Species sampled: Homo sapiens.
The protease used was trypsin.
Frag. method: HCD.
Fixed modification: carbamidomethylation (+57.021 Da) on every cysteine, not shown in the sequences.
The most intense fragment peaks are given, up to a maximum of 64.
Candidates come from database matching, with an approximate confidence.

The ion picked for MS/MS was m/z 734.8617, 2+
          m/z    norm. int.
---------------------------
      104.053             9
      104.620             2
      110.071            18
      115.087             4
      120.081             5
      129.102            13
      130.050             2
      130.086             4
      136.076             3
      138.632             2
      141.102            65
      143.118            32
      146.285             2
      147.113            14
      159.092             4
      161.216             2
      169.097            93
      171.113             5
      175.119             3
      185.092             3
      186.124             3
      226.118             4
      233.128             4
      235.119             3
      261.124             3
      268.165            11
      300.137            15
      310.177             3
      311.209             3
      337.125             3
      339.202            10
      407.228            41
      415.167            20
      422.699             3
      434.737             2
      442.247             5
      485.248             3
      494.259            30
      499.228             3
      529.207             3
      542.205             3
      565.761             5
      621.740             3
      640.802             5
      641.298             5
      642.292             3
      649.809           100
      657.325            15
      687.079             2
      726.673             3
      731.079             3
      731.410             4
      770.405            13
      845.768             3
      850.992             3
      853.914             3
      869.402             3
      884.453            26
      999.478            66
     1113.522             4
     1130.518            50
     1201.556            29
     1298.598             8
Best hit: GLPAMN(deam)NLYSPYK
Posterior probability: 98%
Modifications: deamidation on N6 | Molecular formula: C67H101N15O20S | Calculated mass: 1467.7068 Da | Source protein: One cut domain family member 2 (ONECUT2, O95948) | Order not shown by the fragments: G1-L2
What each peak is:
imm M	104.053
y1-H2O	129.102
y1-NH3	130.086
imm Y	136.076
internal-PA-CO	141.102
a2	143.118
y1	147.113
internal-PA	169.097
b2	171.113
internal-SP	185.092
internal-PY-CO	233.128
internal-PY	261.124
b3	268.165
internal-PAM	300.137
y2	310.177
a4	311.209
b4	339.202
y3	407.228
internal-PAMN(deam)	415.167
y4	494.259
internal-PAMN(deam)N	529.207
y9++	565.761
y11-H2O++	640.802
y11-NH3++	641.298
internal-PAMN(deam)NL	642.292
y11++	649.809
y5	657.325
y6	770.405
y7	884.453
y8	999.478
y9	1130.518
y10	1201.556
y11	1298.598